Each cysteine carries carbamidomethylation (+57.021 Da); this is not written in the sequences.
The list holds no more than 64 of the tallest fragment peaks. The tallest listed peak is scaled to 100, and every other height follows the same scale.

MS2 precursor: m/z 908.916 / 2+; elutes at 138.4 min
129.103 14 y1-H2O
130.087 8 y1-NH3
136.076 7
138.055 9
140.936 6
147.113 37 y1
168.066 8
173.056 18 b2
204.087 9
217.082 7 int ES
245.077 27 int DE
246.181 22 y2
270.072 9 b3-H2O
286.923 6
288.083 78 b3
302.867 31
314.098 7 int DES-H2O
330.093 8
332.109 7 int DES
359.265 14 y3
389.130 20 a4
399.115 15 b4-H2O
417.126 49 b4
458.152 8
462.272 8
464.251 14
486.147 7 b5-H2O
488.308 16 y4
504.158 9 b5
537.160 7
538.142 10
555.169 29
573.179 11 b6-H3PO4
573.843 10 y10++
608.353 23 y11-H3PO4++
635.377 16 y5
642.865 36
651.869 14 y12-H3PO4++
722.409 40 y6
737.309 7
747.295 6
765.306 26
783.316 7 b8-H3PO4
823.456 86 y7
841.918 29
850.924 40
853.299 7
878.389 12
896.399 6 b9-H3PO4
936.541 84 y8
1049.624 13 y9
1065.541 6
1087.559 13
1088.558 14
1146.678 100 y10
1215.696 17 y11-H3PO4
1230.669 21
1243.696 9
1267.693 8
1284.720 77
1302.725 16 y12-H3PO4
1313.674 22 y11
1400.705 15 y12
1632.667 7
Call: DGDESS[Phospho]PILTSFELVK
Confidence in the match: 99%
Mods: phosphorylation on S6 | Formula: C76H122N17O32P | Theoretical neutral mass: 1815.8179 Da | Backbone bonds with an ion: 14 of 15 | From protein: Phosphatidylinositol 3-kinase catalytic subunit type 3 (PIK3C3, Q8NEB9) | Residues: 239-254 | Observed mass: 1815.817 Da

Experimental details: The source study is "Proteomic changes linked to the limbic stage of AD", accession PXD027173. Sample: Homo sapiens. Cryostat sections lysed in SDS/DTT, alkylated, ethanol precipitated; lysines chemically acetylated with NAS-d3 for global/acetylome, or Fe(III)-IMAC phosphopeptide enrichment; tryptic digestion; nanoLC C18 on Q Exactive HF-X, top20 or top15 DDA. The proteins underwent trypsin digestion. The experiment used HCD for fragmentation.